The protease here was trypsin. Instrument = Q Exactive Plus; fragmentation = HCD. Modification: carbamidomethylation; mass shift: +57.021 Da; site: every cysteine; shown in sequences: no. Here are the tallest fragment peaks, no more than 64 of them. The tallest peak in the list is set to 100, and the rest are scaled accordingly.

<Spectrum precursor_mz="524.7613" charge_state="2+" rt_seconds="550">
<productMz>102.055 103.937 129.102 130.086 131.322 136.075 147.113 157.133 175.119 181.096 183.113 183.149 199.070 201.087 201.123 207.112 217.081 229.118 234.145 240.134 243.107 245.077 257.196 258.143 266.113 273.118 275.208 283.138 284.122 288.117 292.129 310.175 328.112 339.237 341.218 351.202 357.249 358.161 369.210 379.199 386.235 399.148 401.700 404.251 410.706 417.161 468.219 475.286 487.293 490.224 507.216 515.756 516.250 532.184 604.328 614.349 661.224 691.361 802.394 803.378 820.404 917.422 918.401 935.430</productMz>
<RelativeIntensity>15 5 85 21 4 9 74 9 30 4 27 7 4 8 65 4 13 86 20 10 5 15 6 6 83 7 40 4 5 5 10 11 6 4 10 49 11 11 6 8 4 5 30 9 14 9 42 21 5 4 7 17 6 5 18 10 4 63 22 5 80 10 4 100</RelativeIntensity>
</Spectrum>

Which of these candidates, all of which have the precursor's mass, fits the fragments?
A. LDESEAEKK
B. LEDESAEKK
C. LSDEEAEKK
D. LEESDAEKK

The answer is A. Looking at matched b and y ions, we get 12 for A, 8 for B, 8 for C and 6 for D.

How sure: very strong
Ion assignments: 935.430 is y8; 229.118 is b2; 129.102 is y1-H2O; 820.404 is y7; 147.113 is y1; 201.123 is a2; 691.361 is y6; 468.219 is y8(2+); 275.208 is y2; 401.700 is y7-H2O(2+); 802.394 is y7-H2O; 130.086 is y1-NH3; 475.286 is y4; 604.328 is y5; 515.756 is p-H2O(2+); 245.077 is internal DE; 102.055 is immonium E; 410.706 is y7(2+); 217.081 is internal ES; 358.161 is b3; 917.422 is y8-H2O; 240.134 is internal EK-H2O; 417.161 is internal ESEA; 404.251 is y3; 201.087 is internal EA; 257.196 is y2-H2O; 516.250 is p-NH3(2+); 258.143 is internal EK; 803.378 is y7-NH3; 288.117 is internal SEA; 918.401 is y8-NH3; 199.070 is internal ES-H2O; 386.235 is y3-H2O